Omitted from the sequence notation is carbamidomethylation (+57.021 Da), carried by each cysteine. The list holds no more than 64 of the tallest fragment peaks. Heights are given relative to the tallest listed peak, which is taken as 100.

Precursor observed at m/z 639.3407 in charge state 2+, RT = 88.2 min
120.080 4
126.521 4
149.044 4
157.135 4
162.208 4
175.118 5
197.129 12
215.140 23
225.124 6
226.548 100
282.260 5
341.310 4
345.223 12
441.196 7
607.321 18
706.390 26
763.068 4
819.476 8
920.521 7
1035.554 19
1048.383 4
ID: EIDTLVFDLGR
Probability correct: 99%
Modified residues: none
Intensity explained: 48%
Bond coverage: 7 of 10
Observed mass: 1276.667 Da
Ion assignments:
* 175.12 = y1
* 345.22 = y3
* 607.32 = y5
* 706.39 = y6
* 819.48 = y7
* 920.52 = y8
* 1035.55 = y9
* 225.12 = b2-H2O
* 441.20 = b4-H2O
* 215.14 = a2
* 120.08 = immonium F

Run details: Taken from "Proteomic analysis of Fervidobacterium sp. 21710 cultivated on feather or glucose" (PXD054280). The sample: organism: Fervidobacterium sp; strain: DSM 21710; genome: CP126500. Cleavage enzyme: trypsin. Which instrument? Orbitrap Exploris 480.